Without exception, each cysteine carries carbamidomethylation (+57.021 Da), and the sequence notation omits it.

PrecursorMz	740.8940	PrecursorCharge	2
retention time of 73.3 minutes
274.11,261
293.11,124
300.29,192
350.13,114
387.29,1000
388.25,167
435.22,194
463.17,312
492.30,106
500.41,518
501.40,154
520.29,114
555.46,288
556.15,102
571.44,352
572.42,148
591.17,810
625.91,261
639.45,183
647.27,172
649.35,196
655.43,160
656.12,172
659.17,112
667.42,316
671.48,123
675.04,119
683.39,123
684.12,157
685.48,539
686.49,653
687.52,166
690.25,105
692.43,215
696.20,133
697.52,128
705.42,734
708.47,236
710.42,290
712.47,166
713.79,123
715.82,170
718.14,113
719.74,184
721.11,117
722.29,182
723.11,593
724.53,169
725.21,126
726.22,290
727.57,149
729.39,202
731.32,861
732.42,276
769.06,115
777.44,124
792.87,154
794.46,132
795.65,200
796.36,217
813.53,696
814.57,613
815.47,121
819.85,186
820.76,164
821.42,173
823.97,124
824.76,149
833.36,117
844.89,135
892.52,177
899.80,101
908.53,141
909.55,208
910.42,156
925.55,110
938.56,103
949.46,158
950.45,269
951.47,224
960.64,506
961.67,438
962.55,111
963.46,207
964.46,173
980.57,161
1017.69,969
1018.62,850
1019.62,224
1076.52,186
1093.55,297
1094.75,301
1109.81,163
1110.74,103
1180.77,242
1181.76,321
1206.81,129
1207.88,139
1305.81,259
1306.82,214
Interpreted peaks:
- 274.11: y2 +VR
- 387.29: y3 +L
- 500.41: y4 +I
- 571.44: y5 +A
- 686.49: y6 +N[+0.9840]
- 814.57: y7 +Q
- 1018.62: y9 +GF
- 1181.76: y10 +Y
- 656.12: y11++ +E
- 300.29: b3 +LGE
- 463.17: b4 +Y
- 520.29: b5 +G
- 667.42: b6 +F
- 649.35: b6-H2O
- 777.44: b7-H2O
- 963.46: b9-H2O
- 1076.52: b10-H2O
- 492.30: a5
- 388.25: y3 iso1
- 501.40: y4 iso1
- 572.42: y5 iso1
- 687.52: y6 iso1
- 815.47: y7 iso1
- 1019.62: y9 iso1
Assignment: LGEYGFQN[+0.9840]AILVR [fair]; or LGEYGFQ[+0.9840]NAILVR [speculative]
Same sequence; the site is what is uncertain.

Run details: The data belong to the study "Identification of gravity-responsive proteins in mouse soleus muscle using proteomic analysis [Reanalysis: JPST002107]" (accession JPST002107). Sample origin: Mus musculus. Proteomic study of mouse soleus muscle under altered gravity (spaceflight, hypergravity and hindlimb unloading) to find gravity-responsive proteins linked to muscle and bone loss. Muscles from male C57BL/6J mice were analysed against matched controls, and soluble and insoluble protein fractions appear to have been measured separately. Conditions of this sample: strain: C57BL/6J; material: soleus muscle; treatment: hypergravity. The peptides result from digestion with trypsin. Analysis was carried out on LTQ Orbitrap Elite. The fragment scans are low resolution (about ±0.5 m/z).